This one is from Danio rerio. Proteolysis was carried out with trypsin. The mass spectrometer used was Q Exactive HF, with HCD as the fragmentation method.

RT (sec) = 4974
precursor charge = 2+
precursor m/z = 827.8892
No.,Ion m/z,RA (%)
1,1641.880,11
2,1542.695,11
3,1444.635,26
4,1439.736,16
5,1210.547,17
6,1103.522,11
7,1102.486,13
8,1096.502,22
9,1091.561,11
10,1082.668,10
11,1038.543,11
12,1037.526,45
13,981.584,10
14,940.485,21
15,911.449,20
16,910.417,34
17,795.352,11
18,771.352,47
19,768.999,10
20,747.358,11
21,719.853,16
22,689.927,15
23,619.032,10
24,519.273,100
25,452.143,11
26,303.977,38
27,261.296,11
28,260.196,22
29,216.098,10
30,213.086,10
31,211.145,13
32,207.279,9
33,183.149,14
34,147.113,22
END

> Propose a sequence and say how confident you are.
IPSFNWYEDQDIK, 99%

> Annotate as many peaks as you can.
147.11 [y1 +K]; 260.20 [y2 +I]; 747.36 [y6]; 910.42 [y7 +Y]; 1096.50 [y8 +W]; 1210.55 [y9 +N]; 1444.64 [y11 +SF]; 771.35 [y12^2 +P]; 211.15 [b2 +IP]; 183.15 [a2]; 795.35 [int(PSFNWY)]

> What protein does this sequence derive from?
P-type phospholipid transporter (abca7, A0A8M3B3V5), residues 328 to 340.

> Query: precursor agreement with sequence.
Theoretical m/z = 827.8910, thus error = -2.2 ppm.